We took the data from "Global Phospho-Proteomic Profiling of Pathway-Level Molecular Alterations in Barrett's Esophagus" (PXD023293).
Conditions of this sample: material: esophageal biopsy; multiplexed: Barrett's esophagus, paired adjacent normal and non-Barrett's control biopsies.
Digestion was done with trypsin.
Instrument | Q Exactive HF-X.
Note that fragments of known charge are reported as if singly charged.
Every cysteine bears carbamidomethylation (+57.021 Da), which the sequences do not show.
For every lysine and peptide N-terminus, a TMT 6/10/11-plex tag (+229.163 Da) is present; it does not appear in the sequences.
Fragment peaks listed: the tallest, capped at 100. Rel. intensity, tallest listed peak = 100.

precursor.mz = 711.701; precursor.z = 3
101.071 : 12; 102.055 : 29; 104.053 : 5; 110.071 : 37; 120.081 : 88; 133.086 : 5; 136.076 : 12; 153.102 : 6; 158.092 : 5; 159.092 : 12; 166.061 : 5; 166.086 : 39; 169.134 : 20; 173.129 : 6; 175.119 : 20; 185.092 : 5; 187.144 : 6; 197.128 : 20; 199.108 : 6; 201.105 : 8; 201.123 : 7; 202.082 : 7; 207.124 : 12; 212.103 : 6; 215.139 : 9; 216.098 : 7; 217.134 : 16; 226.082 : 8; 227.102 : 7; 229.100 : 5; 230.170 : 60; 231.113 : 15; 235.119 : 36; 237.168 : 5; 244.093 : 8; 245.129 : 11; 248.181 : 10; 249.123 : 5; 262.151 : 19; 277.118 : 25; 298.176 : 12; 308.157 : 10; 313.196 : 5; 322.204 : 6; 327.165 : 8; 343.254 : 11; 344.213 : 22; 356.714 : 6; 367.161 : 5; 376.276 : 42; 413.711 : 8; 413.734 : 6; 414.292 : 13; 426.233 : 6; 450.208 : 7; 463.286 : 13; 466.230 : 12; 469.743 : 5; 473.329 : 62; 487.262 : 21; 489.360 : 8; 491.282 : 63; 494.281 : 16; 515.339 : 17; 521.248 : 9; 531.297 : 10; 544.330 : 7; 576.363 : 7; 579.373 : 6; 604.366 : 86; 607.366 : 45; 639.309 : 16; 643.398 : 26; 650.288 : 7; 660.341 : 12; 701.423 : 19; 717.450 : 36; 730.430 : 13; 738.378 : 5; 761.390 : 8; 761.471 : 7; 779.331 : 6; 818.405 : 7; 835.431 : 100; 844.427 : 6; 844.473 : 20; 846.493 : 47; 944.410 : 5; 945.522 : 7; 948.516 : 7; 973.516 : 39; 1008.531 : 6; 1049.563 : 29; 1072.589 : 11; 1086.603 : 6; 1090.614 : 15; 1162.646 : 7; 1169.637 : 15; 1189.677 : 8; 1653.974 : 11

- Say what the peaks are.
    120.081 imm. F
  604.366 b3
  491.282 b2
  230.170 tag ion
  846.493 b5
  166.086 y1
  110.071 imm. H
  717.450 b4
  102.055 imm. E
  277.118 y2-H2O
  344.213 b1
  1090.614 b7
  463.286 a2
  101.071 imm. Q
  521.248 int PHSQA
  1189.677 b8
  450.208 int PHSQ
  650.288 int PHSQAE
  944.410 y8

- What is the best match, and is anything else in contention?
  1. NFLIEPFVPHSQAEEF (0.99)